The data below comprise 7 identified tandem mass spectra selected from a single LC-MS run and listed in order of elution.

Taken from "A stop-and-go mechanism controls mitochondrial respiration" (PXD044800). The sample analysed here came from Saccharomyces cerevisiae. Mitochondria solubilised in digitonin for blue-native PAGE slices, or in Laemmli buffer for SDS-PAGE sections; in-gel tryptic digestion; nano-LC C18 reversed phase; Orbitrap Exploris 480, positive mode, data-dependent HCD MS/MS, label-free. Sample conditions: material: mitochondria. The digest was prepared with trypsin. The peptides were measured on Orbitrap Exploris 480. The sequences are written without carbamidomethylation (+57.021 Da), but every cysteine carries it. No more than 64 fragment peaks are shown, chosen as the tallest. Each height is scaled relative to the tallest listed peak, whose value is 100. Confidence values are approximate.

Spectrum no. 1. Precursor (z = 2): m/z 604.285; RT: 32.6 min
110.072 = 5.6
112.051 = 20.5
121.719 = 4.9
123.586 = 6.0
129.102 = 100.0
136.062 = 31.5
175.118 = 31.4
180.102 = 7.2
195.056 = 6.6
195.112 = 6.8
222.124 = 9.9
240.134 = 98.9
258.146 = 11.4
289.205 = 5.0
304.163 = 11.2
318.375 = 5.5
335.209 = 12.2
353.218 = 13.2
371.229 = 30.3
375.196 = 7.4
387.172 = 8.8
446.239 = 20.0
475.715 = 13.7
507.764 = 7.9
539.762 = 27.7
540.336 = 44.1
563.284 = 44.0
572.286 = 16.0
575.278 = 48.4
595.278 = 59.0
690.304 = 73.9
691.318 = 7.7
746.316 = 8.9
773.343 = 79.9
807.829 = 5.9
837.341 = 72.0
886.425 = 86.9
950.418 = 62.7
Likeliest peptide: EKIM[Oxidation]DEAAER 0.99
Modifications: oxidation on M4; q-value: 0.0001; Protein: Uncharacterized protein YBR255C-A (YBR255C-A, Q3E776)
Ions assigned:
m/z 175.118: y1
m/z 240.134: b2-H2O
m/z 258.146: b2
m/z 304.163: y2
m/z 353.218: b3-H2O
m/z 371.229: b3
m/z 375.196: y3
m/z 446.239: y4
m/z 475.715: y8++
m/z 507.764: y9-CH4SO++
m/z 539.762: y9++
m/z 572.286: precursor-CH4SO++
m/z 575.278: y5
m/z 595.278: precursor-H2O++
m/z 690.304: y6
m/z 773.343: y7-CH4SO
m/z 837.341: y7
m/z 886.425: y8-CH4SO
m/z 950.418: y8

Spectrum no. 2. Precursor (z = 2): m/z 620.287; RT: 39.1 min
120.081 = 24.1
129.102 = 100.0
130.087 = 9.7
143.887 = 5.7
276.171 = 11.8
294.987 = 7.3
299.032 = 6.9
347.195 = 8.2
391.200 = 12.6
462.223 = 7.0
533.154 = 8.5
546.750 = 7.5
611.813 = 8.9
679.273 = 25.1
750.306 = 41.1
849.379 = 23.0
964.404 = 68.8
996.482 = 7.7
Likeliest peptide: FKDVAGCDEAK 0.99
Modifications: only the fixed ones; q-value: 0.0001; Protein: Mitochondrial inner membrane m-AAA protease component YTA12 (YTA12, P40341)
Ions assigned:
m/z 120.081: imm(F)
m/z 129.102: y1-H2O
m/z 130.087: y1-NH3
m/z 276.171: b2
m/z 347.195: y3
m/z 391.200: b3
m/z 462.223: y4
m/z 546.750: y10++
m/z 679.273: y6
m/z 750.306: y7
m/z 849.379: y8
m/z 964.404: y9

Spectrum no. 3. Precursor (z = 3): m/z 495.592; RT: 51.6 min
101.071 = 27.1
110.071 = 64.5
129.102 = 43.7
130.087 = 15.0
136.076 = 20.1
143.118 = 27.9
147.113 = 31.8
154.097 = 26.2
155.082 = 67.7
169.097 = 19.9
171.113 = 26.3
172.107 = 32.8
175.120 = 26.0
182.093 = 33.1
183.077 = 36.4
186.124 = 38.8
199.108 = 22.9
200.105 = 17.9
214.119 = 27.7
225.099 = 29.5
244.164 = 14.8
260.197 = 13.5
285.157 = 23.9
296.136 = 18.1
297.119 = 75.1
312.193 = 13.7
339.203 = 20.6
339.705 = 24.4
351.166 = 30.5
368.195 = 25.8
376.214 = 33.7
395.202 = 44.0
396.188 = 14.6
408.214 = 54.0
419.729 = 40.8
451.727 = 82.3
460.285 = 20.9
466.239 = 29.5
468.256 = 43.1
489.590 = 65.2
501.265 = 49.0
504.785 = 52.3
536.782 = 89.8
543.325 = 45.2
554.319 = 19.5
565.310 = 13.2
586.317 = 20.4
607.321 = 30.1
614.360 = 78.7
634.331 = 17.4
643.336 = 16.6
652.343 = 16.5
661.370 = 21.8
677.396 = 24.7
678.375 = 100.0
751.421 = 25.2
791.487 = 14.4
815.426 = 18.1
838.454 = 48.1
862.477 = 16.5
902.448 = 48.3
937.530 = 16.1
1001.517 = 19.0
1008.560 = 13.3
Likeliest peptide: QANVAVSHAM[Oxidation]LATR 0.99
Modifications: oxidation on M10; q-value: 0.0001; Protein: Mitochondrial inner membrane i-AAA protease supercomplex subunit YME1 (YME1, P32795)
Ions assigned:
m/z 101.071: a1
m/z 110.071: imm(H)
m/z 143.118: VA-CO internal
m/z 171.113: VA internal
m/z 172.107: a2
m/z 175.120: y1
m/z 182.093: b2-H2O
m/z 183.077: b2-NH3
m/z 186.124: NV-CO internal
m/z 200.105: b2
m/z 214.119: NV internal
m/z 225.099: SH internal
m/z 285.157: ANV internal
m/z 296.136: b3-H2O
m/z 297.119: b3-NH3
m/z 376.214: y7-CH4SO++
m/z 395.202: b4-H2O
m/z 396.188: b4-NH3
m/z 408.214: y7++
m/z 419.729: y8-CH4SO++
m/z 451.727: y8++
m/z 460.285: y4
m/z 466.239: b5-H2O
m/z 489.590: precursor-H2O+++
m/z 501.265: y9++
m/z 504.785: y10-CH4SO++
m/z 536.782: y10++
m/z 543.325: y5-CH4SO
m/z 554.319: y11-CH4SO++
m/z 565.310: b6-H2O
m/z 586.317: y11++
m/z 607.321: y5
m/z 614.360: y6-CH4SO
m/z 634.331: y12-H2O++
m/z 643.336: y12++
m/z 652.343: b7-H2O
m/z 751.421: y7-CH4SO
m/z 815.426: y7
m/z 838.454: y8-CH4SO
m/z 902.448: y8
m/z 1001.517: y9
m/z 1008.560: y10-CH4SO

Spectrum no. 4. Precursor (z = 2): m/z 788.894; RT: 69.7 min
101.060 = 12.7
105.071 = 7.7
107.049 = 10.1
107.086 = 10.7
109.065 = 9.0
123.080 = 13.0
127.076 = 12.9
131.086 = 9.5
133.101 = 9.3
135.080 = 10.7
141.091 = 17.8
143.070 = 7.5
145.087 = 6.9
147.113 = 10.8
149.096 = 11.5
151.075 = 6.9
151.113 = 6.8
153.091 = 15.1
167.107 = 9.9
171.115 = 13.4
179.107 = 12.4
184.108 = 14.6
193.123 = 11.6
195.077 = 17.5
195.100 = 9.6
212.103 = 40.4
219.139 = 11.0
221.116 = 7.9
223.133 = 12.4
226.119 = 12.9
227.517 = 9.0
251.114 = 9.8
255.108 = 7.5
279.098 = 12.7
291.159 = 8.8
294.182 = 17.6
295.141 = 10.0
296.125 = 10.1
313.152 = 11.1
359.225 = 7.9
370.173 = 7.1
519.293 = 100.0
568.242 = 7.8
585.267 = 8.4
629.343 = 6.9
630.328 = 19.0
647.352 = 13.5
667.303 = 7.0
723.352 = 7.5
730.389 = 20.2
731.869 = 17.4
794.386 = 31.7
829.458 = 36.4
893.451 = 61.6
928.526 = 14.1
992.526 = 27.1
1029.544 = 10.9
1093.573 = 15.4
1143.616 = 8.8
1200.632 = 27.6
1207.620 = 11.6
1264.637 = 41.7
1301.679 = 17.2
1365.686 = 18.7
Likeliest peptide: NPTGNTVVM[Oxidation]QPQFK 0.99
Modifications: oxidation on M9; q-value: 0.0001; Protein: Small ribosomal subunit protein mS46 (RSM28, Q03430)
Ions assigned:
m/z 147.113: y1
m/z 184.108: a2
m/z 195.077: b2-NH3
m/z 212.103: b2
m/z 226.119: QP internal
m/z 294.182: y2
m/z 295.141: b3-H2O
m/z 296.125: b3-NH3
m/z 313.152: b3
m/z 370.173: b4
m/z 519.293: y4
m/z 568.242: b6-NH3
m/z 585.267: b6
m/z 630.328: y5-NH3
m/z 647.352: y5
m/z 667.303: b7-NH3
m/z 723.352: y13-NH3++
m/z 730.389: y6-CH4SO
m/z 731.869: y13++
m/z 794.386: y6
m/z 829.458: y7-CH4SO
m/z 893.451: y7
m/z 928.526: y8-CH4SO
m/z 992.526: y8
m/z 1093.573: y9
m/z 1143.616: y10-CH4SO
m/z 1200.632: y11-CH4SO
m/z 1207.620: y10
m/z 1264.637: y11
m/z 1301.679: y12-CH4SO
m/z 1365.686: y12

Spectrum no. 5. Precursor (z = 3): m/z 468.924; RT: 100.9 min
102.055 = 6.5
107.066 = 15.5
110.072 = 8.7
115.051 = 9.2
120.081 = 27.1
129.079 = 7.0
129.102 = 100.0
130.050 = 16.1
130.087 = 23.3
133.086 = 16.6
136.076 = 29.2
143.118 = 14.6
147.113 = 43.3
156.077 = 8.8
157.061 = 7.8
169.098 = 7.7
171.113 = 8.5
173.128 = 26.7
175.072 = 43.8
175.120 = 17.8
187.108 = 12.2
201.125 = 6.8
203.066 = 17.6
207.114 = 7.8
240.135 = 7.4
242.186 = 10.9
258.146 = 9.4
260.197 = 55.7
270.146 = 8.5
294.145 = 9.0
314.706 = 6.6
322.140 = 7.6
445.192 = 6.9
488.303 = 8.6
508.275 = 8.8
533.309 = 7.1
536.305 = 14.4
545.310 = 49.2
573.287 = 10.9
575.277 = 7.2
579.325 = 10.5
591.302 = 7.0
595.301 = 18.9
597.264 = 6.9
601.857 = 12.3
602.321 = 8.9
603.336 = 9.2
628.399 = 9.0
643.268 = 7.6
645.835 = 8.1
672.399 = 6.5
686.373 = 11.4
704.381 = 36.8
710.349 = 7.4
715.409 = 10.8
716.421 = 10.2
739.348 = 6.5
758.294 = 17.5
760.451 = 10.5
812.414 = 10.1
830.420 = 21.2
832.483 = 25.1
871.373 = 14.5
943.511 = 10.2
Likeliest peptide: DSIGSLKTDLDLK 0.99
Modifications: none; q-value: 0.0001; Protein: Mitochondrial metal transporter 2 (MMT2, Q08970)
Ions assigned:
m/z 129.102: y1-H2O
m/z 130.087: y1-NH3
m/z 147.113: y1
m/z 175.072: a2
m/z 203.066: b2
m/z 240.135: SIG-H2O internal
m/z 242.186: y2-H2O
m/z 258.146: SIG internal
m/z 260.197: y2
m/z 445.192: TDLD internal
m/z 488.303: y4
m/z 536.305: y10-H2O++
m/z 545.310: y10++
m/z 573.287: b6
m/z 601.857: y11++
m/z 603.336: y5
m/z 686.373: y6-H2O
m/z 704.381: y6
m/z 832.483: y7

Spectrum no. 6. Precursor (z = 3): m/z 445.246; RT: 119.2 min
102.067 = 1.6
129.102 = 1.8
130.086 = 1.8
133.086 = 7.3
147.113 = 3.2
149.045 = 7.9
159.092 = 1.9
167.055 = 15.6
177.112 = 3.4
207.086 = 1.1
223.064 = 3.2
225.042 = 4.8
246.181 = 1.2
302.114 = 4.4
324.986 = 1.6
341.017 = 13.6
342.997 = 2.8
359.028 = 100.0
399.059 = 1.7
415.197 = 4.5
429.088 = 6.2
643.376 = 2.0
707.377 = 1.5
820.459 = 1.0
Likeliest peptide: WDIVLSNM[Oxidation]LVK 0.90
Modifications: oxidation on M8; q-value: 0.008; Protein: MICOS complex subunit MIC10 (MIC10, Q96VH5)
Ions assigned:
m/z 129.102: y1-H2O
m/z 130.086: y1-NH3
m/z 147.113: y1
m/z 159.092: imm(W)
m/z 246.181: y2
m/z 302.114: b2
m/z 415.197: b3
m/z 643.376: y6-CH4SO
m/z 707.377: y6
m/z 820.459: y7

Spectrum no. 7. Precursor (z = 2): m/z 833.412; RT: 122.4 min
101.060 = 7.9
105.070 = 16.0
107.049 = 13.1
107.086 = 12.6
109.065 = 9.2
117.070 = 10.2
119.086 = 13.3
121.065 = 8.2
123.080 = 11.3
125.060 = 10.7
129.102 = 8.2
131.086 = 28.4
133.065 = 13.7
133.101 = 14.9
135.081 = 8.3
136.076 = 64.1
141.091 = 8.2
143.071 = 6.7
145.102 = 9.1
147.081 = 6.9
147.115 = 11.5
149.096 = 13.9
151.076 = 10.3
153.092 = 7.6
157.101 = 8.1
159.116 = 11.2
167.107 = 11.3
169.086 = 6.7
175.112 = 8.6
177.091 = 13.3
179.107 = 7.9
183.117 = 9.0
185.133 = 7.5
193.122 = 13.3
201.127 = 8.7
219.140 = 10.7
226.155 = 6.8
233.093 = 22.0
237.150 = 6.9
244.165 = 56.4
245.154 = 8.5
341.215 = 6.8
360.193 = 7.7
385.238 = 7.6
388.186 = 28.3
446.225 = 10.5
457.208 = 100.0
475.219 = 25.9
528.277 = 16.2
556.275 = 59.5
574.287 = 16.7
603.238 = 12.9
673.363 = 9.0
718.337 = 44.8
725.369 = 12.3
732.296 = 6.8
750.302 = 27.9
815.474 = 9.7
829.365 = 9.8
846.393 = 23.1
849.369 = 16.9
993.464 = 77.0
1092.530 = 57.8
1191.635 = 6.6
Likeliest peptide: [Gln->pyro-Glu]-QLYSVVFQGSQSDPK 0.99
Modifications: cyclisation to pyroglutamate on the N-terminus; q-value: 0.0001; Protein: Carnitine O-acetyltransferase, mitochondrial (CAT2, P32796)
Ions assigned:
m/z 129.102: y1-H2O
m/z 136.076: imm(Y)
m/z 147.115: y1
m/z 226.155: y2-H2O
m/z 244.165: y2
m/z 360.193: a3
m/z 388.186: b3
m/z 446.225: y4
m/z 457.208: b4-H2O
m/z 475.219: b4
m/z 556.275: b5-H2O
m/z 574.287: b5
m/z 718.337: y7
m/z 829.365: y8-NH3
m/z 846.393: y8
m/z 993.464: y9
m/z 1092.530: b10